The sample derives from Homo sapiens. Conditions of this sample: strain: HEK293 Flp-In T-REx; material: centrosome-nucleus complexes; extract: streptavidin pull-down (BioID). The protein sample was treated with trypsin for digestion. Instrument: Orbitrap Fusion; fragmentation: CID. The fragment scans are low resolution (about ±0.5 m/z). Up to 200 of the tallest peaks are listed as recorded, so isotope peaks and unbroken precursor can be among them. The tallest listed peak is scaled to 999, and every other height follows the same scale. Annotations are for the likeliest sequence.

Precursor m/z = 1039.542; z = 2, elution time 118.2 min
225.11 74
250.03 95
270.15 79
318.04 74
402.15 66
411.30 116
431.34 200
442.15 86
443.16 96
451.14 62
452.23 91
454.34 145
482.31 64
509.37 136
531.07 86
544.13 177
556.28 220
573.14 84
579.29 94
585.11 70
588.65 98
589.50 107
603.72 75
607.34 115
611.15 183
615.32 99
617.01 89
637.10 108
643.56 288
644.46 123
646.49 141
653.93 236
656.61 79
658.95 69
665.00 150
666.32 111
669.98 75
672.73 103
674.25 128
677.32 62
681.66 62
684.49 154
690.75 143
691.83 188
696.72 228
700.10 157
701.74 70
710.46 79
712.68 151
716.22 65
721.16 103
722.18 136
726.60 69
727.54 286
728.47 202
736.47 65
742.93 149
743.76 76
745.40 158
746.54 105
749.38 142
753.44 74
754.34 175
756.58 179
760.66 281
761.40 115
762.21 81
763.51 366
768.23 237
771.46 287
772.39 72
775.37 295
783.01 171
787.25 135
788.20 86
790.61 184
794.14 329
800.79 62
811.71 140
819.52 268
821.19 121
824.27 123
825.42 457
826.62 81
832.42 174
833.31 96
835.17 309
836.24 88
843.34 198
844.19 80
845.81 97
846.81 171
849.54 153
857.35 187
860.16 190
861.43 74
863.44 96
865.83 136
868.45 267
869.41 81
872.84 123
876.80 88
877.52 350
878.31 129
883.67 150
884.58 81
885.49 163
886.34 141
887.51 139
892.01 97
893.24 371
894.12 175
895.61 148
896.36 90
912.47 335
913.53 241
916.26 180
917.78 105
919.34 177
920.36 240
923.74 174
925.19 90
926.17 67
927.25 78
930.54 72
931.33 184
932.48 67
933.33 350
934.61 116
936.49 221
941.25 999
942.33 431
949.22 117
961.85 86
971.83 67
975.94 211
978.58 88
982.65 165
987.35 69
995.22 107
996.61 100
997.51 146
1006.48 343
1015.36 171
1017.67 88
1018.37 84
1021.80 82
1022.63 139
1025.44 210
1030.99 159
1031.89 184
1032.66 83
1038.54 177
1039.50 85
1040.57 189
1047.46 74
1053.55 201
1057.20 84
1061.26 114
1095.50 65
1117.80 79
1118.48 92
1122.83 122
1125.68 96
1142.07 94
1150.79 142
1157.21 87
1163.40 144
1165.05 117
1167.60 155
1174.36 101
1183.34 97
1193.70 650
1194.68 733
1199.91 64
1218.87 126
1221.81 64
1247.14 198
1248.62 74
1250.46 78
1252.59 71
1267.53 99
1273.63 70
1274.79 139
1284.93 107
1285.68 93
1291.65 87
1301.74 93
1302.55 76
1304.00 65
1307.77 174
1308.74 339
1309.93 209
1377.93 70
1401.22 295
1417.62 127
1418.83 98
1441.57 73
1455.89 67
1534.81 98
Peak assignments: 411.30 b4-H2O, 482.31 y4, 753.44 b7-H2O, 754.34 b7-NH3, 771.46 b7, 772.39 b7 iso1, 825.42 y7, 826.62 y7 iso1, 868.45 b8-NH3, 869.41 b8-NH3 iso1, 885.49 b8, 912.47 y8, 913.53 y8 iso1, 1053.55 b10, 1193.70 y11, 1307.77 y12, 1534.81 y14
First choice: VELSDVQNPAISITENVLH [99%]
Formula: C90H148N24O32
Monoisotopic mass: 2077.0691 Da
Organism: Homo sapiens
Measured neutral mass: 2077.069 Da
Specificity: one end was not made by the enzyme
Residues the ladder does not order: V1-D5, V6-Q7, P9-A10, I13-E15, N16-H19